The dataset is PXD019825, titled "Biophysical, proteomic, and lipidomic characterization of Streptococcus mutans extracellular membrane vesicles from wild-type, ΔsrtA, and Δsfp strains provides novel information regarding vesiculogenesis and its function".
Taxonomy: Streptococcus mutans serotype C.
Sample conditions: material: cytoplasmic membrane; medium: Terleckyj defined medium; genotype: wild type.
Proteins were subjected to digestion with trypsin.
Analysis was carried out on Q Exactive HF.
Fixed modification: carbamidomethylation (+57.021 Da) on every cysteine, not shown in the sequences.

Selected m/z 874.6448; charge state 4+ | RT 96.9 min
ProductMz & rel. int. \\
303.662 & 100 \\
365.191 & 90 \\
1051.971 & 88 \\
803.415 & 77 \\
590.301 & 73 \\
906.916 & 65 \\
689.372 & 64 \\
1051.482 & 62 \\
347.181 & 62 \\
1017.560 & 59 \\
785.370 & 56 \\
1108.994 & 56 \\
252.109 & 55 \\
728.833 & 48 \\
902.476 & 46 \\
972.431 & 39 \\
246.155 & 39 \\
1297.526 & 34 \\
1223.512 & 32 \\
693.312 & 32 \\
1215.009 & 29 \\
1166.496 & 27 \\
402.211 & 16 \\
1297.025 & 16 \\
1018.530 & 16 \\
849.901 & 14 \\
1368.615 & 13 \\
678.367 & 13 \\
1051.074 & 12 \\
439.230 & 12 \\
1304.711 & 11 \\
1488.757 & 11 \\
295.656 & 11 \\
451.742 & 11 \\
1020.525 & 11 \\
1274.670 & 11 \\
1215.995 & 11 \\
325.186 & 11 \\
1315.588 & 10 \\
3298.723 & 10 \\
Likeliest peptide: HNLPQVNVM[Oxidation]NDDGTMNELAGEFAGMDRFEAR picked at isotope +1 (probable)
Mods: oxidation on M9
Molecular formula: C145H224N44O51S3
Theoretical neutral mass: 3493.5449 Da
Cleavages seen: 18 of 30
Neutral mass: 3494.550 Da (M+1 peak)
Explained peaks: 246.16 is y2 | 678.37 is y5 | 693.31 is y12++ | 728.83 is y13++ | 785.37 is y14++ | 849.90 is y15++ | 906.92 is y16++ | 972.43 is y17++ | 1051.48 is y19++ | 1108.99 is y20++ | 1166.50 is y21++ | 1223.51 is y22++ | 1297.03 is y23++ | 252.11 is b2 | 365.19 is b3 | 590.30 is b5 | 295.66 is b5++ | 689.37 is b6 | 803.42 is b7 | 402.21 is b7++ | 902.48 is b8 | 451.74 is b8++ | 1368.62 is y12-NH3 | 1215.01 is y22-NH3++ | 347.18 is b3-H2O | 325.19 is int NLP | 439.23 is int PQVN | 1297.53 is y23++ M+1